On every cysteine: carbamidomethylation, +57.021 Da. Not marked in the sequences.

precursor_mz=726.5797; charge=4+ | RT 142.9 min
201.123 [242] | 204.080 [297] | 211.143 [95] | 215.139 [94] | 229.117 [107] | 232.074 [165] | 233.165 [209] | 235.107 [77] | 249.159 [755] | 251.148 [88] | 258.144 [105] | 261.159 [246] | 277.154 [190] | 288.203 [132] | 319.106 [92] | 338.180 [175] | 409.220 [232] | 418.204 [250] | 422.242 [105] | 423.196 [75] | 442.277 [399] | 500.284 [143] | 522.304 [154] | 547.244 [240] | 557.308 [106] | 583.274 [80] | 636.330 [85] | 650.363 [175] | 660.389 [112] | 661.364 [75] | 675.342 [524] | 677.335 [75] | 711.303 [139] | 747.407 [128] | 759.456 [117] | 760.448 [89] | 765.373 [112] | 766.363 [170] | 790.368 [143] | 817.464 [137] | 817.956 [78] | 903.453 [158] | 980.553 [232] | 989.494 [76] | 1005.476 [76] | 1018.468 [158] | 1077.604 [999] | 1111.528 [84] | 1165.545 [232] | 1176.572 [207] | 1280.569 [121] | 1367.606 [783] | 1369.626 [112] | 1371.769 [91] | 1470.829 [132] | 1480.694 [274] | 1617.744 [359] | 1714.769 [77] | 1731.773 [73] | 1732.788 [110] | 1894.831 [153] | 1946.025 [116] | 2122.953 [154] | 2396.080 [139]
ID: YLCASSVDLYNHLSDFDLDKEAGDR, good
PTMs: only the fixed ones
Elemental formula: C125H187N33O45S
Theoretical neutral mass: 2902.3080 Da
Matched intensity: 53%
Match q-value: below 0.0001
Source protein: Glycogen [starch] synthase (A0A3Q0KCW2)
Location: 225-249
Organism: Schistosoma mansoni
Measured neutral mass: 2902.290 Da
Fragment ions:
201.123	internal LS
204.080	internal CA-28
229.117	internal DL
232.074	internal CA
249.159	a2
251.148	internal HL
258.144	internal KE
277.154	b2
319.106	internal CAS
338.180	y6^2
418.204	y4
547.244	y5
583.274	y10^2
675.342	y6
790.368	y7
903.453	y8
1018.468	y9
1111.528	y19^2
1165.545	y10
1280.569	y11
1367.606	y12
1480.694	y13
1617.744	y14
1714.769	y15-17
1731.773	y15
1732.788	y15+i
1894.831	y16
2122.953	y18
2396.080	y21

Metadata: This sample is of Schistosoma mansoni origin. Experimental condition: material: male posterior third (back end); time: adult, 45 days after mouse infection; sex: male. The proteins underwent trypsin digestion.